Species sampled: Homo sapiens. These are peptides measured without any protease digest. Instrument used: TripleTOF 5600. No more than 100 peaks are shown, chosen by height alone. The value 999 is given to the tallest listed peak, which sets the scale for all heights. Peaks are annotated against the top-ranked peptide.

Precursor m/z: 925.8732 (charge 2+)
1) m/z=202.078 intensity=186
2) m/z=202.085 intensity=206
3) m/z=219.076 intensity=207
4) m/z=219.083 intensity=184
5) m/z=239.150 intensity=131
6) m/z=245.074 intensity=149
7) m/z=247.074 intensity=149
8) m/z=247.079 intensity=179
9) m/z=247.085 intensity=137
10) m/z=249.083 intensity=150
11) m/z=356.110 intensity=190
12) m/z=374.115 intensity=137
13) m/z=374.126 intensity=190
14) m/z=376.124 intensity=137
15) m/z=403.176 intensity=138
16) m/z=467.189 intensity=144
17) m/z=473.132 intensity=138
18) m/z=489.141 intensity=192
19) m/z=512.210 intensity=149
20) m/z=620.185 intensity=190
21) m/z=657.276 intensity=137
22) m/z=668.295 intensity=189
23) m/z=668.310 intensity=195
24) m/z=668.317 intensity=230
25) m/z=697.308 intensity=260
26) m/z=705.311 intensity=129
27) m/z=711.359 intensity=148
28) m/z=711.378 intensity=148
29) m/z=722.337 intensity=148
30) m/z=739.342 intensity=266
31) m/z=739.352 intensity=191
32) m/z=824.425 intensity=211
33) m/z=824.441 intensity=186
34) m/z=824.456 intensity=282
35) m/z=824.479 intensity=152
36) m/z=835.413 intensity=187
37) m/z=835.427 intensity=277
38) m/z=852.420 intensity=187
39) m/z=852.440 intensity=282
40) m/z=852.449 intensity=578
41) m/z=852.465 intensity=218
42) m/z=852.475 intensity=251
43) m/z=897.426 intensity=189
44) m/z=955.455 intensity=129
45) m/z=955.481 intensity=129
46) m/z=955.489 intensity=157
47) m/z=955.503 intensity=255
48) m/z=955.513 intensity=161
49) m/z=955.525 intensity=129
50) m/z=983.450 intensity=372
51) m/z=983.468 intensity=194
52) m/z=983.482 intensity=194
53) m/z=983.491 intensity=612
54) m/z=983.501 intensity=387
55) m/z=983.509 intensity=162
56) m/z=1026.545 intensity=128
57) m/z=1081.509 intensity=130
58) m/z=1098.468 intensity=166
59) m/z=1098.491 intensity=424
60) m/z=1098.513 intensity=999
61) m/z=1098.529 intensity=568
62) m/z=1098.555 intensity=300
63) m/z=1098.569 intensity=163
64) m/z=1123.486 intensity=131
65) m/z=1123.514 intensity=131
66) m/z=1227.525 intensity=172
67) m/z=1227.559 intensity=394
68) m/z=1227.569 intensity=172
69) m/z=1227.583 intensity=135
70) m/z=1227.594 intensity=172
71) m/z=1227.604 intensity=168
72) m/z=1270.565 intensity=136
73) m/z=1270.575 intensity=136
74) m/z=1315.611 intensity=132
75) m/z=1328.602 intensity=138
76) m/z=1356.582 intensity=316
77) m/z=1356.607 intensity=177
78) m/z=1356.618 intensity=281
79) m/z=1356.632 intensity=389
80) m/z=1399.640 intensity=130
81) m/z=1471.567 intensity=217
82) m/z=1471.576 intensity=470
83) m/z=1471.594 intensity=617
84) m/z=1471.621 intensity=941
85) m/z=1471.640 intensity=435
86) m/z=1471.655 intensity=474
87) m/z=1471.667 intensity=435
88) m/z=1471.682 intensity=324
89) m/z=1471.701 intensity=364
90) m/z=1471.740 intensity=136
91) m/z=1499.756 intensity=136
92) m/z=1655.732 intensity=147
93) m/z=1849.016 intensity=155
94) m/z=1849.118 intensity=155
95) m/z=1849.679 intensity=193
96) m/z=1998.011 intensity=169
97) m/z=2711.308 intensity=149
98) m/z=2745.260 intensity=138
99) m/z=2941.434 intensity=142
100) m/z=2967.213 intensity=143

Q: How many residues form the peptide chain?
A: It contains 15 residues.

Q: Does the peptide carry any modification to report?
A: No, none to report.

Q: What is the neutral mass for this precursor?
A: With 1.00728 as the proton mass, (m/z − 1.00728) × 2 = 1849.732 Da.

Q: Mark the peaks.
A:
202.085 b2 +SN
512.210 b4 +FY
668.317 b5 +R
739.352 b6 +A
852.440 b7 +L
983.482 b8 +M
1098.513 b9 +D
1227.559 b10 +E
1356.582 b11 +E
1471.621 b12 +D
722.337 b6-NH3
835.413 b7-NH3
1081.509 b9-NH3
711.359 a6
824.441 a7
955.489 a8
1328.602 a11

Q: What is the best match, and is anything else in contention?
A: SNFYRALMDEEDMDD
How sure: 99%

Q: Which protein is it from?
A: Epidermal growth factor receptor (EGFR, P00533), residues 995 to 1009.

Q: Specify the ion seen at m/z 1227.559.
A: Identity of m/z 1227.559: b10 - the first 10 residues (SNFYRALMDE), charge 1+.